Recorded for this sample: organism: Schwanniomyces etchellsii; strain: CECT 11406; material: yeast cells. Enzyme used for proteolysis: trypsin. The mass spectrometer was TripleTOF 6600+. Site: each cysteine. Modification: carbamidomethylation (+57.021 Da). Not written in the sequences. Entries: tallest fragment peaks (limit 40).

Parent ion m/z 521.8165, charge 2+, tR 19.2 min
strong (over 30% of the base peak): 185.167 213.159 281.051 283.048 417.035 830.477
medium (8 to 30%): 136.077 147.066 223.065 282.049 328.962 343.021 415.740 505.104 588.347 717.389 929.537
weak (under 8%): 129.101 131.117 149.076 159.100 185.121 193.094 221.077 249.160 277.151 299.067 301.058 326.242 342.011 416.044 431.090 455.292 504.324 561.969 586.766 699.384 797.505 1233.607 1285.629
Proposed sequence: LVLENSIVR (prob. 0.98)
Modified residues: none; Chemical formula: C46H83N13O14; Precursor error: +0.2 ppm; Matched intensity: 44%; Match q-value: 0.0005; Measured neutral mass: 1041.618 Da; Stretches of unproven order: N5-R9
What each peak is: y7 = 830.477; b2 = 213.159; a2 = 185.167; y6 = 717.389; y5 = 588.347; y7(2+) = 415.740; y8 = 929.537; b3 = 326.242; b4 = 455.292; y6-H2O = 699.384